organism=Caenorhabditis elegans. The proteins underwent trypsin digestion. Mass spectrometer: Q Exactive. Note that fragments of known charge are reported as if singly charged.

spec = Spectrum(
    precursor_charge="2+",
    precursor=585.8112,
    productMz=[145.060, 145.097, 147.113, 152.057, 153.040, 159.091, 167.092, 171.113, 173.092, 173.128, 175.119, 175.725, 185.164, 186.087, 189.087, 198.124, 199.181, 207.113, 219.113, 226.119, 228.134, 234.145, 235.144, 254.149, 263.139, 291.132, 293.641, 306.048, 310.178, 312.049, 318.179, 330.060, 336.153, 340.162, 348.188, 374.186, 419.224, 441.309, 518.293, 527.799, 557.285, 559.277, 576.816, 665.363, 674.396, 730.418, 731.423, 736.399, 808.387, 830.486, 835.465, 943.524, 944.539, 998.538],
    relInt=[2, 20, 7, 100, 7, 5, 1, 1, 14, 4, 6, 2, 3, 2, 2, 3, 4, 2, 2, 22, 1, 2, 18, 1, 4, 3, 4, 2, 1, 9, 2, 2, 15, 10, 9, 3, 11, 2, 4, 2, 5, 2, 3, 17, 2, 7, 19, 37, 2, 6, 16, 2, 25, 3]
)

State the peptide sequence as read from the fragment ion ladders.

Charge 2+ and m/z 585.8112 put the neutral mass of the precursor at 1169.608 Da.

y ladder (C-terminus first), start = water + proton (19.018):
y1 147.113: +128.095 = K
y2 234.145: +87.032 = S
y3 348.188: +114.043 = N
y4 419.224: +71.036 = A
y5 518.293: +99.069 = V
y6 665.363: +147.070 = F
y7 736.399: +71.036 = A
y8 835.465: +99.066 = V
y9 998.538: +163.073 = Y
MH+ exceeds the last y ion by 172.08, corresponding to a gap that fits A + T (order open)

b series (read from the N-terminus; start 1.007, a proton):
b2 173.092: +172.085 = a gap that fits A + T (order open)
b3 336.153: +163.061 = Y

So far the sequence reads [172.085 Da]YVAFVANSK, with masses in place of the unread parts.

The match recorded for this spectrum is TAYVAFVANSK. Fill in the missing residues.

The gap of 172.085 is TA, calculated 172.085.
Its calculated mass is 1169.608 Da, and the precursor gives 1169.608.

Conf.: secure
Assigned peaks:
- a2, 145.097
- y1, 147.113
- b2, 173.092
- y2, 234.145
- internal VAF, 318.179
- b3, 336.153
- y3, 348.188
- y4, 419.224
- y5, 518.293
- y6, 665.363
- y7, 736.399
- y8, 835.465
- y9, 998.538